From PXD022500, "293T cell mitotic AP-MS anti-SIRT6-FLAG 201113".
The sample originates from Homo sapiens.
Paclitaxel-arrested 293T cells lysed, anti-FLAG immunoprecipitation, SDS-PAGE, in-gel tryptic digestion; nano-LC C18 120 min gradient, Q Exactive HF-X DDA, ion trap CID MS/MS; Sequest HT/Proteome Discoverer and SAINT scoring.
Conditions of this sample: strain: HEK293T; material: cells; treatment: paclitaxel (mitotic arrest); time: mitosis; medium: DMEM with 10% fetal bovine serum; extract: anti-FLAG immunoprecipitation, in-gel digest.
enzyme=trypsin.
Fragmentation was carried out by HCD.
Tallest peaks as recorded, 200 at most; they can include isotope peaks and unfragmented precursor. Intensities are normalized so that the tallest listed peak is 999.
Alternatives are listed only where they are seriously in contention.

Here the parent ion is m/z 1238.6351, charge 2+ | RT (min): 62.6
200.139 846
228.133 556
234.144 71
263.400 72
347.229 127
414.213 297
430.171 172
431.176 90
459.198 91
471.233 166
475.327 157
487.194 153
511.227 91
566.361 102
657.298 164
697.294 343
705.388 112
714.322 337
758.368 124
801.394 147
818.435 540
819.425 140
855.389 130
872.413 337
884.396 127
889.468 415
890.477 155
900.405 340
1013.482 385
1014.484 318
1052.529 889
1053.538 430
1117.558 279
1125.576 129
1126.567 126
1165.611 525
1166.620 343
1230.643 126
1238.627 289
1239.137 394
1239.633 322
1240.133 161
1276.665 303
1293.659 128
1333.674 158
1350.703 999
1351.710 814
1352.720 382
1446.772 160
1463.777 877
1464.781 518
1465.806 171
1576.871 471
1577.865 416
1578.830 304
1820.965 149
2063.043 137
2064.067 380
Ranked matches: {"[Carbamidomethyl]-GLWGGEGWILGQIYANNDKLSK": "70%"}
Fragment assignments:
200.139  a2
228.133  b2
234.144  y2
347.229  y3
414.213  b3
430.171  int. WGGE
431.176  int. WGGE 13C
471.233  b4
475.327  y4
657.298  b6
714.322  b7
801.394  y7-NH3
818.435  y7
889.468  y8
890.477  y8 13C
900.405  b8
1013.482  b9
1014.484  b9 13C
1052.529  y9
1053.538  y9 13C
1165.611  y10
1166.620  y10 13C
1238.627  precursor²⁺
1239.137  precursor²⁺ 13C
1239.633  precursor²⁺ 13C2
1240.133  precursor²⁺ 13C3
1276.665  y11-NH3
1293.659  y11
1333.674  y12-NH3
1350.703  y12
1351.710  y12 13C
1352.720  y12 13C2
1446.772  y13-NH3
1463.777  y13
1464.781  y13 13C
1576.871  y14
1577.865  y14 13C
2063.043  y19